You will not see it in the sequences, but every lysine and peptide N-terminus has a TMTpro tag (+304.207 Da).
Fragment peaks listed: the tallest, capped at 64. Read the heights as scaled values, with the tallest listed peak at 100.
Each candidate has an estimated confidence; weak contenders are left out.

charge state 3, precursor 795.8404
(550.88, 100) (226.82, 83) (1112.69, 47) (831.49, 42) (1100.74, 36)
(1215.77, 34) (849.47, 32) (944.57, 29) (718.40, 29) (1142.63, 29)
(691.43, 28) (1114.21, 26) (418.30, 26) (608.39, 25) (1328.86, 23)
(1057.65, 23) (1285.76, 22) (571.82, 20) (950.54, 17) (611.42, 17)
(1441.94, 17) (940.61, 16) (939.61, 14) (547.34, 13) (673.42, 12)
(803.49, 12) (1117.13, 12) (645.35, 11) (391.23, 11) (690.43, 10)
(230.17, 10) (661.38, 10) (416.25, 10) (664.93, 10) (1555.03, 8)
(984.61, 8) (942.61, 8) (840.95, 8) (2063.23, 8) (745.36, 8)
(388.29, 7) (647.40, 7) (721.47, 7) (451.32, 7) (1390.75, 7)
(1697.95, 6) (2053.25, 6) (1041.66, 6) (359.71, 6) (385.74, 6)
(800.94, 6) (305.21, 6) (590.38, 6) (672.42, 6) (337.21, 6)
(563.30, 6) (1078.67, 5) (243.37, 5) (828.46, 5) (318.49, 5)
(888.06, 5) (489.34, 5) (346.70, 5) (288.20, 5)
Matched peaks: [(288.20, "y2"), (611.42, "y5"), (1100.74, "y7"), (550.88, "y7 2+"), (1215.77, "y8"), (608.39, "y8 2+"), (1328.86, "y9"), (664.93, "y9 2+"), (1441.94, "y10"), (721.47, "y10 2+"), (1555.03, "y11"), (984.61, "y15 2+"), (418.30, "b1"), (547.34, "b2"), (661.38, "b3"), (718.40, "b4"), (831.49, "b5"), (944.57, "b6"), (1057.65, "b7"), (1285.76, "b9"), (888.06, "b11 2+"), (803.49, "a5"), (305.21, "cleaved tag")]
Ranking:
* IENGLLLLN(deam)GKPLLIR - 0.99
Mods: deamidation on N9
Chemical formula: C98[13C]14H195N23[15N]4O28
Explained intensity: 48%
From protein: Beta-galactosidase (lacZ, P00722)
Location: 338-353
Protein's organism: Escherichia coli
Neutral mass: 2384.499 Da

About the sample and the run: enzyme=trypsin. The instrument was Orbitrap Fusion Lumos.